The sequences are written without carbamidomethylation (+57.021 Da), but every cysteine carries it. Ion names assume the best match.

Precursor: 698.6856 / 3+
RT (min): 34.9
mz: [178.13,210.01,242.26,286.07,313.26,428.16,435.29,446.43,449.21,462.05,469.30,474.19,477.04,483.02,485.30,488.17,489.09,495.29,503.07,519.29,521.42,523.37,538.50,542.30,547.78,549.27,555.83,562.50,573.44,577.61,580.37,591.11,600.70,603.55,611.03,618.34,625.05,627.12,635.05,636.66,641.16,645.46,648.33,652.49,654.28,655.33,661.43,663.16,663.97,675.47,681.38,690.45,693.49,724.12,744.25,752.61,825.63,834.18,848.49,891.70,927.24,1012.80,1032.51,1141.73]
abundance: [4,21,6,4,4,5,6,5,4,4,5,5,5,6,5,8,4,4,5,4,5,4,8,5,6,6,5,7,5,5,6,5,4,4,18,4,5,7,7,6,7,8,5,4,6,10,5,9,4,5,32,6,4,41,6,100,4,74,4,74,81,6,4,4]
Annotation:
y9 1032.51
y11++ 611.03
y13++ 724.12
y14++ 752.61
y16++ 891.70
y17++ 927.24
b3 242.26
b4 313.26
b7 648.33
y15++ or b17++ 834.18
Likeliest peptide: AGLADYGPEGMSGFIVTRPR (90%)
Modified residues: none; Formula: C92H144N26O28S; Monoisotopic mass: 2093.0364 Da; Mass error: -0.7 ppm; Stretches of unproven order: A1-L3, D5-Y6, P8-E9, G10-M11, S12-R20

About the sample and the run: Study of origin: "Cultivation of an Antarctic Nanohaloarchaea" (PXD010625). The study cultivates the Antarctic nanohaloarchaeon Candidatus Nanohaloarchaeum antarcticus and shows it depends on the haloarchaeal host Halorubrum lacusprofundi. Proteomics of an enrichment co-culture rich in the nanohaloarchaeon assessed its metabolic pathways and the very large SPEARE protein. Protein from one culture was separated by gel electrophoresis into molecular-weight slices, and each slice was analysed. The proteins had been digested by trypsin. Instrument used: Orbitrap Fusion Lumos. Fragments were measured at unit resolution, so match them within 0.5 m/z.